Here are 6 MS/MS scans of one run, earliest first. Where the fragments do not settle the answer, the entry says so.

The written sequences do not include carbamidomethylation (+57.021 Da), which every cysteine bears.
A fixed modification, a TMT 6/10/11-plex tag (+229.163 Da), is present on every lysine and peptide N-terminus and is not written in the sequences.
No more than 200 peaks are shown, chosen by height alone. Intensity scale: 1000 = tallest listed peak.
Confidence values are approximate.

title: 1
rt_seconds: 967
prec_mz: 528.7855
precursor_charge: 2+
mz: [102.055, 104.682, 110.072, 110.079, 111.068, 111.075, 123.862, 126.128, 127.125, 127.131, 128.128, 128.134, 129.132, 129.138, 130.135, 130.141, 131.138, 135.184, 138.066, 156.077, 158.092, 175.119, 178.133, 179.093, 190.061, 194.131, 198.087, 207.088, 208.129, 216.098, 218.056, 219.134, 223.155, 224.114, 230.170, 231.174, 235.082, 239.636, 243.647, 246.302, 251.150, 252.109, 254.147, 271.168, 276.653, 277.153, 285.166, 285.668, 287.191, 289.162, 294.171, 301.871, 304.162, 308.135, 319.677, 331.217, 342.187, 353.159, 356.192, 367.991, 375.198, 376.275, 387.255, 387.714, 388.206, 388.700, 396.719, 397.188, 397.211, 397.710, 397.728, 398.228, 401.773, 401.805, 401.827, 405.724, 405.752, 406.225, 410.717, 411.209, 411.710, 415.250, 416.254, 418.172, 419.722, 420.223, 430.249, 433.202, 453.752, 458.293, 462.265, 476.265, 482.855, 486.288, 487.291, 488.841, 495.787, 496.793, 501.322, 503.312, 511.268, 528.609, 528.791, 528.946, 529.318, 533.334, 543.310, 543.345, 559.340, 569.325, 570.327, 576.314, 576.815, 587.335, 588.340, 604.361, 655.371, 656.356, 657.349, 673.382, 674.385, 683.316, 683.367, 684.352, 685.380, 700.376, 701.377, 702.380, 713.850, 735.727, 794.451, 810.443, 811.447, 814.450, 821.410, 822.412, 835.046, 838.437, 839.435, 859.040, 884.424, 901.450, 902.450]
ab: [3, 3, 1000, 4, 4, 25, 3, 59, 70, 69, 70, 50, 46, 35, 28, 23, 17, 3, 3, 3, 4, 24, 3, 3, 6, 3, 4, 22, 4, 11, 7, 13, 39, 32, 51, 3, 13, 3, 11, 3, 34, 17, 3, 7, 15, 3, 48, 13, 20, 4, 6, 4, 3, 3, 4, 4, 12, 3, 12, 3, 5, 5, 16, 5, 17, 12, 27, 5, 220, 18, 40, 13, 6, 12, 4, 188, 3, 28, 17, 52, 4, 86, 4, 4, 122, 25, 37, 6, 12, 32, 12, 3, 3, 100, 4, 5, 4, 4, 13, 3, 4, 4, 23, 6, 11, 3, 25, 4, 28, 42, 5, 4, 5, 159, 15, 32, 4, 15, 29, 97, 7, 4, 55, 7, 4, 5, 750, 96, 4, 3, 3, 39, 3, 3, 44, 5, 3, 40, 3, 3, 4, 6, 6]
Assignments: {"219.134": "y2 +IS", "356.192": "y3 +H", "287.191": "b1 +G", "415.250": "b2 +Q", "486.288": "b3 +A", "587.335": "b4 +T", "701.377": "b5 +N", "838.437": "b6 +H", "419.722": "b6++", "476.265": "b7++ +I", "569.325": "b4-H2O", "683.367": "b5-H2O", "684.352": "b5-NH3", "821.410": "b6-NH3", "410.717": "b6-H2O++", "411.209": "b6-NH3++", "387.255": "a2", "458.293": "a3", "559.340": "a4", "673.382": "a5", "810.443": "a6", "198.087": "int. TN-H2O", "216.098": "int. TN", "223.155": "int. HI-CO", "224.114": "int. NH-CO", "251.150": "int. HI", "252.109": "int. NH", "353.159": "int. TNH", "110.072": "immonium H", "230.170": "tag ion", "126.128": "reporter", "127.125": "reporter", "127.131": "reporter", "128.128": "reporter", "128.134": "reporter", "129.132": "reporter", "129.138": "reporter", "130.135": "reporter", "130.141": "reporter", "131.138": "reporter", "111.075": "immonium H 13C", "231.174": "tag ion 13C", "411.710": "b6-NH3++ 13C", "416.254": "b2 13C", "420.223": "b6++ 13C", "487.291": "b3 13C", "570.327": "b4-H2O 13C", "588.340": "b4 13C", "674.385": "a5 13C", "702.380": "b5 13C", "811.447": "a6 13C", "822.412": "b6-NH3 13C", "839.435": "b6 13C"}
Peptide: GQATNHIS 85%; else another sequence or form 15%
Modified residues: only the fixed ones
Theoretical neutral mass: 1055.5563 Da
Intensity explained: 75%

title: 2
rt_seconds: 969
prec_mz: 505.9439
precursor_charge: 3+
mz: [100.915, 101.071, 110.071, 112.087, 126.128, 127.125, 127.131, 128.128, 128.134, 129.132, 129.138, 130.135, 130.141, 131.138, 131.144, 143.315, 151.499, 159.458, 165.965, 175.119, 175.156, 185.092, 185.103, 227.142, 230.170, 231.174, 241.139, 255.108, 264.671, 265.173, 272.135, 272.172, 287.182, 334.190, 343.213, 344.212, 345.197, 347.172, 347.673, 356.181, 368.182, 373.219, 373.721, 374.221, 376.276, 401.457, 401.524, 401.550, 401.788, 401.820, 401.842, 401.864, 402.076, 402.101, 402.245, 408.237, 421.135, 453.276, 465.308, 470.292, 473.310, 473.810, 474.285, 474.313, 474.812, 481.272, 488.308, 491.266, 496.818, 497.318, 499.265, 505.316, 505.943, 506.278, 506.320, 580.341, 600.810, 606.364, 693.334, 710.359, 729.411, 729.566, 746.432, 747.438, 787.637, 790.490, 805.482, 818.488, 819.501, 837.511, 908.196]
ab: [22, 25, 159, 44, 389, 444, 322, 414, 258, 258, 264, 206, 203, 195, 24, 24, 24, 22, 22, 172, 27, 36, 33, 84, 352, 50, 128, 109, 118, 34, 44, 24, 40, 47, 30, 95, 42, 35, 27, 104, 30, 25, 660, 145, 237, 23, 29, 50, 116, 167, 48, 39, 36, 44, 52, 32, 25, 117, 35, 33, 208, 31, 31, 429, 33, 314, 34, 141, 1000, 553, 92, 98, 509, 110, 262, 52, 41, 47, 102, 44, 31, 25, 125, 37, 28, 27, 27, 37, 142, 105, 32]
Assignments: {"376.276": "y1 +K", "606.364": "y3 +TE", "344.212": "b1 +N", "481.272": "b2 +H", "241.139": "b2++", "580.341": "b3 +V", "334.190": "b4++ +S", "453.276": "a2", "505.943": "precursor+++", "110.071": "immonium H", "230.170": "tag ion", "126.128": "reporter", "127.125": "reporter", "127.131": "reporter", "128.128": "reporter", "128.134": "reporter", "129.132": "reporter", "129.138": "reporter", "130.135": "reporter", "130.141": "reporter", "131.138": "reporter", "131.144": "reporter", "231.174": "tag ion 13C", "506.278": "precursor+++ 13C"}
Peptide: NHVSENTEK 55%; else another sequence or form 45%

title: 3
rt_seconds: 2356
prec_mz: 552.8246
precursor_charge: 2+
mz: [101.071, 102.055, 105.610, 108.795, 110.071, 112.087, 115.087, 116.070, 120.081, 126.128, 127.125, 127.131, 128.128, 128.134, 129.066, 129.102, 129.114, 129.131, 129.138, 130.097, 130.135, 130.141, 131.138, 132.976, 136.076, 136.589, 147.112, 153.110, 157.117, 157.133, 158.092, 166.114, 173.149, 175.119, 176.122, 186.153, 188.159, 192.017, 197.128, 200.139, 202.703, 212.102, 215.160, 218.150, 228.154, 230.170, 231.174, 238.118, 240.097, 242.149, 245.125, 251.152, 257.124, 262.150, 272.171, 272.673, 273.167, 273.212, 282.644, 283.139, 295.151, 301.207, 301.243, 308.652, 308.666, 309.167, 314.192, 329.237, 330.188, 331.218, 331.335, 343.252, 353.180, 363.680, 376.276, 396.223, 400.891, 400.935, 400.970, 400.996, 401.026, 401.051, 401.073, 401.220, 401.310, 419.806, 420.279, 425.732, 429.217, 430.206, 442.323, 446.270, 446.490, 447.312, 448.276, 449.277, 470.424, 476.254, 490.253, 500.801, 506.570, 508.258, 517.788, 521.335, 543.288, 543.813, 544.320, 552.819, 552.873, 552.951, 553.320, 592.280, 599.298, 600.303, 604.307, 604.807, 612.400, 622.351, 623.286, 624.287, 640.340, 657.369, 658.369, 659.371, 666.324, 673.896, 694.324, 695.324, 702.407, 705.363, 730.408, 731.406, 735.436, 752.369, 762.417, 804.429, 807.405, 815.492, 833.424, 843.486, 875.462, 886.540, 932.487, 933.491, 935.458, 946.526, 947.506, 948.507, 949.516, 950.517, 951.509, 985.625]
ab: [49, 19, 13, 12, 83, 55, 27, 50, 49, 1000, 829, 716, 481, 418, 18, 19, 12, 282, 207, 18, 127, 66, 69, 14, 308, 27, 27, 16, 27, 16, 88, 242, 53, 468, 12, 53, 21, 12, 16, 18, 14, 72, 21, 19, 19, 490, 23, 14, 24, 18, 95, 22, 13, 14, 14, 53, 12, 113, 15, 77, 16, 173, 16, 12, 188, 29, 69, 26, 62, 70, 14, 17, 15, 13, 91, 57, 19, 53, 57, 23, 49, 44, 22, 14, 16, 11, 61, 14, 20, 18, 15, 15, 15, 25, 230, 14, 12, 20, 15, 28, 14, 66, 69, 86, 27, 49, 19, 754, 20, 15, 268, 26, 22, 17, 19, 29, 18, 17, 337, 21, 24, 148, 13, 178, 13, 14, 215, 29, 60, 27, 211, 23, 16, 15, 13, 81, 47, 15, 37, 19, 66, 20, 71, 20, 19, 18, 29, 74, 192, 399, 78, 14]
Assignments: {"175.119": "y1 +R", "262.150": "y2 +S", "446.270": "y4 +AL", "657.369": "y6 +PN", "804.429": "y7 +F", "301.207": "b1 +A", "448.276": "b2 +F", "659.371": "b4 +PN", "730.408": "b5 +A", "843.486": "b6 +L", "158.092": "y1-NH3", "245.125": "y2-NH3", "543.288": "y5-NH3", "640.340": "y6-NH3", "273.212": "a1", "420.279": "a2", "815.492": "a6", "543.813": "precursor-H2O++", "552.819": "precursor++", "283.139": "int. PNA", "396.223": "int. PNAL", "430.206": "int. FPNA", "112.087": "immonium R-NH3", "120.081": "immonium F", "129.114": "immonium R", "230.170": "tag ion", "126.128": "reporter", "127.125": "reporter", "127.131": "reporter", "128.128": "reporter", "128.134": "reporter", "129.131": "reporter", "129.138": "reporter", "130.135": "reporter", "130.141": "reporter", "131.138": "reporter", "176.122": "y1 13C", "231.174": "tag ion 13C", "449.277": "b2 13C", "544.320": "precursor-H2O++ 13C", "553.320": "precursor++ 13C", "658.369": "y6 13C", "731.406": "b5 13C"}
Peptide: AFPNALSR 80%; else another sequence or form 20%

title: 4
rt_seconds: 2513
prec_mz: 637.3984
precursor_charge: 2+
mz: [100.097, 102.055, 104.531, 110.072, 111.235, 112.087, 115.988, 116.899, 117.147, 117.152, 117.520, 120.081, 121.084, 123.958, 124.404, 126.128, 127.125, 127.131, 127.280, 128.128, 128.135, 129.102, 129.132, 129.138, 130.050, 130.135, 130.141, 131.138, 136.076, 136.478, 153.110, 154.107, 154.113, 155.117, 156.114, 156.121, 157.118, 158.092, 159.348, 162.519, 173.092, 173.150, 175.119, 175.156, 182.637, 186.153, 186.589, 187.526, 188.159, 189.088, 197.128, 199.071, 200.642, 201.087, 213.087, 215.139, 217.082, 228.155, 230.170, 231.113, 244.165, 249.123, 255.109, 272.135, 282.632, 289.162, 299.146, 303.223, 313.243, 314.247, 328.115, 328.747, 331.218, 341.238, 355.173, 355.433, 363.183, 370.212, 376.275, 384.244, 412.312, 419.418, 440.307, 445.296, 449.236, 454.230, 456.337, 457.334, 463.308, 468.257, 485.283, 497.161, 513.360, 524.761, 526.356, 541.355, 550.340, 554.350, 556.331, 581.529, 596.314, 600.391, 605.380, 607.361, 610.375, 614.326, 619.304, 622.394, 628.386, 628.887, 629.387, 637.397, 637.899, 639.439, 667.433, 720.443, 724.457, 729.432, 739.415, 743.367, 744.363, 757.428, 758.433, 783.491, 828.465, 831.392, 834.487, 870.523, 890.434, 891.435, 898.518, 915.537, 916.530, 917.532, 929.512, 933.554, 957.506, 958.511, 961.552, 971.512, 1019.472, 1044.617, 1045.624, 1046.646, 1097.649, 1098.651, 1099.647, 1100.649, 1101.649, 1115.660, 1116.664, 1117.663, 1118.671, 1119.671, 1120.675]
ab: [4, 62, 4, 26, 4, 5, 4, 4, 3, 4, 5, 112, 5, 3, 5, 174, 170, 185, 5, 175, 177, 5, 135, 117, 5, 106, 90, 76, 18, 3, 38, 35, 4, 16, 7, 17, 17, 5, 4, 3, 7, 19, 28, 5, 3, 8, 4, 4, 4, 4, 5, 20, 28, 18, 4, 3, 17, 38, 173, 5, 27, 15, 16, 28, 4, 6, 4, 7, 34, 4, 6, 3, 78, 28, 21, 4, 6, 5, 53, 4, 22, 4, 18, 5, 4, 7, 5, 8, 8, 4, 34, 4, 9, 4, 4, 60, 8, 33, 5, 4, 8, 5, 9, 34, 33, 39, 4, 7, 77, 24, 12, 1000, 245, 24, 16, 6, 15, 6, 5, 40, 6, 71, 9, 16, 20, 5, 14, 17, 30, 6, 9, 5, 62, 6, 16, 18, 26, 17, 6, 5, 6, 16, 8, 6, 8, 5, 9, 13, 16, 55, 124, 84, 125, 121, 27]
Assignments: none
Peptide: unidentified

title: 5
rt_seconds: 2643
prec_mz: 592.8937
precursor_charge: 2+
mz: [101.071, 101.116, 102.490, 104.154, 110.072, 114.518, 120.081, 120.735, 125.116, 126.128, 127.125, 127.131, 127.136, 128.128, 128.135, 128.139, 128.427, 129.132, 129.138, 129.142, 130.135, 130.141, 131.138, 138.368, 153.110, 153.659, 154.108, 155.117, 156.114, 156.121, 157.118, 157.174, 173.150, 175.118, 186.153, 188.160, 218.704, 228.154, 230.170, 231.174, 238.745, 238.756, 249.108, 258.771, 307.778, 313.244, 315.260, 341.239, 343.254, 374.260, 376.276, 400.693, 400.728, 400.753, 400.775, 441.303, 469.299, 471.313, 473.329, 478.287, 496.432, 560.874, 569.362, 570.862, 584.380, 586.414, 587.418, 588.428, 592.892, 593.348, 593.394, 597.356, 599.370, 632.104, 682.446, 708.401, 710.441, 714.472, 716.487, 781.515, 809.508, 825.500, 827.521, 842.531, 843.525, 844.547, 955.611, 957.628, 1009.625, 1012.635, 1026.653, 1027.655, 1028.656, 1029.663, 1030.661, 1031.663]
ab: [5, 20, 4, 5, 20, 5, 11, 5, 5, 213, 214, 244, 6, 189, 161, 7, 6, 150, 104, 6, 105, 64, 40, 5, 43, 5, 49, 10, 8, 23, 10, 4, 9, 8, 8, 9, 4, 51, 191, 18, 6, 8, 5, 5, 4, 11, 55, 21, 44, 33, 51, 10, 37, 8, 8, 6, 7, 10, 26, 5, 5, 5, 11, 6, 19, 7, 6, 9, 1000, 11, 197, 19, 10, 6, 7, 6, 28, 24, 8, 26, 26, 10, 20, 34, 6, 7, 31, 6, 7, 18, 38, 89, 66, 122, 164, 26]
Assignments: {"376.276": "y1 +K", "586.414": "y3 +PI", "714.472": "y5 +AG", "842.531": "y6 +Q", "343.254": "b1 +L", "471.313": "b2 +Q", "599.370": "b4 +AG", "809.508": "b6 +PI", "825.500": "y6-NH3", "315.260": "a1", "781.515": "a6", "584.380": "precursor-NH3++", "592.892": "precursor++", "101.071": "immonium Q", "230.170": "tag ion", "126.128": "reporter", "127.125": "reporter", "127.131": "reporter", "127.136": "reporter", "128.128": "reporter", "128.135": "reporter", "128.139": "reporter", "129.132": "reporter", "129.138": "reporter", "129.142": "reporter", "130.135": "reporter", "130.141": "reporter", "131.138": "reporter", "231.174": "tag ion 13C", "587.418": "y3 13C", "593.394": "precursor++ 13C"}
Peptide: LQAGPIK 35%; else another sequence or form 65%

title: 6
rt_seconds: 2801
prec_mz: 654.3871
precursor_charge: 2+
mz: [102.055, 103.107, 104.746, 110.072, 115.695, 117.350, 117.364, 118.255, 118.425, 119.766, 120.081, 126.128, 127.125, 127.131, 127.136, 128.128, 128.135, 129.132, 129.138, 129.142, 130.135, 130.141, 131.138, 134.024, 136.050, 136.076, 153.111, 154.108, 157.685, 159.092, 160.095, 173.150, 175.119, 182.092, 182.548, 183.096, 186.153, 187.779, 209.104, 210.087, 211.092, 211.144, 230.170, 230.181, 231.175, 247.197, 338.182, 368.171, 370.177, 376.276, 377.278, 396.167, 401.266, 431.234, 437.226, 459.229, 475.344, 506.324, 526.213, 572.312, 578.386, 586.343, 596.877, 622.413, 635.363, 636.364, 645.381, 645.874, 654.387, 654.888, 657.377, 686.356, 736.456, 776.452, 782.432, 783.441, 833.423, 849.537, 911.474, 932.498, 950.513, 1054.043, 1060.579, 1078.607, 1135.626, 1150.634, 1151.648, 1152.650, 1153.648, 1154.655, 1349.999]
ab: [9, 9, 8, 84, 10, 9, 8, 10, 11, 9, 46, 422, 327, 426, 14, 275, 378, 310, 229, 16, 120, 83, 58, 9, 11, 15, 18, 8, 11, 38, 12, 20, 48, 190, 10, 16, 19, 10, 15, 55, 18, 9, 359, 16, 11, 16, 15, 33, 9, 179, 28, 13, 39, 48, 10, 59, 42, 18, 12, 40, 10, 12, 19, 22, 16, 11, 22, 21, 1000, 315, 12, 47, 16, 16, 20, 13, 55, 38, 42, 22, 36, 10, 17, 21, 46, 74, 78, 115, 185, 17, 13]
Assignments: none
Peptide: none found

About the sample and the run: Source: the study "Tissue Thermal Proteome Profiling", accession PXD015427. The sample is from Rattus norvegicus. The protein sample was treated with trypsin for digestion. Acquisition details: instrument Q Exactive, fragmentation HCD.